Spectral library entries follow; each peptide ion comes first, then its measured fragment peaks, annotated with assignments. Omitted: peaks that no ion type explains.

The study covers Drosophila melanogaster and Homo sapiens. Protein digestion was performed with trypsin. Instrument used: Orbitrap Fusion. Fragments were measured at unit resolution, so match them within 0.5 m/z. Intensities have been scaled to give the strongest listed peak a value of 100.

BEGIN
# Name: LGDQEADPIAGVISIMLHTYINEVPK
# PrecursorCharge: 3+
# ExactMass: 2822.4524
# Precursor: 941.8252
M/Z;relative abundance;Annotation
147.07;12.4;y1
244.12;100.0;y2
258.10;21.7;a3
286.15;18.3;b3
343.23;15.3;y3
397.10;20.2;b4-NH3
414.10;15.0;b4
543.02;19.1;b5
614.11;8.2;b6
699.35;20.2;y6
772.82;9.3;y13²⁺
907.56;39.8;y16²⁺
939.30;16.6;b9
1048.26;97.9;y19²⁺
1100.47;17.8;y9
1101.45;15.5;y9 isotope
1106.07;45.6;y20²⁺
1141.27;21.5;y21²⁺
END
Confidence: 99%

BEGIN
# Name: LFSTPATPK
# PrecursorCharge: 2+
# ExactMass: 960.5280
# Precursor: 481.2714
M/Z;relative abundance;Annotation
120.13;100.0;immonium F
129.15;75.5;y1-H2O
147.14;39.9;y1
226.15;23.8;y2-H2O
233.19;74.0;a2
244.18;56.1;y2
261.18;23.5;b2
327.18;10.6;y3-H2O
330.24;10.8;b3-H2O
345.23;15.8;y3
472.31;16.6;parent-H2O²⁺
513.25;37.5;y5
514.24;12.3;y5 isotope
599.26;17.7;b6-H2O
614.35;15.0;y6
617.27;20.7;b6
701.27;59.7;y7
702.27;25.8;y7 isotope
END
Confidence: 99%

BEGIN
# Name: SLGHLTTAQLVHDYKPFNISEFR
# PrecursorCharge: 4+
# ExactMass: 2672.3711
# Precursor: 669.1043
M/Z;relative abundance;Annotation
120.11;73.8;immonium F
136.10;33.5;immonium Y
173.14;76.2;a2
175.10;50.9;y1
201.15;34.6;b2
322.20;52.9;y2
395.19;28.9;b4
505.38;40.6;y8²⁺
508.25;31.7;b5
518.44;71.3;y12³⁺
538.16;77.0;y4
551.44;24.1;y13³⁺
651.21;44.7;y5
664.50;45.7;parent-H2O⁴⁺
687.47;26.8;b13²⁺
708.46;38.2;y11²⁺
722.93;85.5;y18³⁺
765.34;61.9;y6
766.35;29.2;y6 isotope
776.95;100.0;y12²⁺
781.25;21.7;b8
826.40;50.8;y13²⁺
883.05;27.3;y14²⁺
909.28;32.4;b9
1009.36;78.4;y8
1010.35;44.0;y8 isotope
END
Confidence: 90%